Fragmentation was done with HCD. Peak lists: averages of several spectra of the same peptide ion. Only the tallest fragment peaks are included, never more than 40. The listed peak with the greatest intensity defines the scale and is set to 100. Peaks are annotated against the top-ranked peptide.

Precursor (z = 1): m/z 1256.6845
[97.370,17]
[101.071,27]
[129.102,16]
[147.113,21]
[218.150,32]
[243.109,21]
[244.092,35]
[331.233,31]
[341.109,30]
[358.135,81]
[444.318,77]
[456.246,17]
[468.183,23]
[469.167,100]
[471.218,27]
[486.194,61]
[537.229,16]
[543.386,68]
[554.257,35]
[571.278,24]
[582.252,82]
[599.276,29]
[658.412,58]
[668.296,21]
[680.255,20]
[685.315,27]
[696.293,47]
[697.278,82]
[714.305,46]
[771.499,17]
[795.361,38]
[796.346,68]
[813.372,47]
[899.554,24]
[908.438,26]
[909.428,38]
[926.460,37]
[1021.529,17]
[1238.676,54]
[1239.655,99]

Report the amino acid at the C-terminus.
The residue is lysine (K).

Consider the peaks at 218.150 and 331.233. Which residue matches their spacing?
Taking the difference yields 113.083, in agreement with leucine or isoleucine (L/I), residue mass 113.084.

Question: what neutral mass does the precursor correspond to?
1255.677 Da, found by subtracting 1.00728 from the m/z and multiplying the difference by 1.

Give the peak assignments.
y1 +K at 147.113 | y2 +A at 218.150 | y3 +L at 331.233 | y4 +L at 444.318 | y5 +V at 543.386 | y6 +D at 658.412 | y7 +I at 771.499 | y8 +Q at 899.554 | b2 +QN at 243.109 | b3 +D at 358.135 | b4 +Q at 486.194 | b5 +I at 599.276 | b6 +D at 714.305 | b7 +V at 813.372 | b8 +L at 926.460 | y1-H2O at 129.102 | b5-NH3 at 582.252 | b6-H2O at 696.293 | b6-NH3 at 697.278 | b7-H2O at 795.361 | b7-NH3 at 796.346 | b8-H2O at 908.438 | b8-NH3 at 909.428 | b9-H2O at 1021.529 | a1 at 101.071 | a5 at 571.278 | p-H2O at 1238.676 | p-NH3 at 1239.655 | int. DQ at 244.092 | int. QIDV at 456.246 | int. NDQI at 471.218

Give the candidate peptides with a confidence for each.
QNDQIDVLLAK
Certainty: 99%

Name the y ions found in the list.
y1, y2, y3, y4, y5, y6, y7 and y8.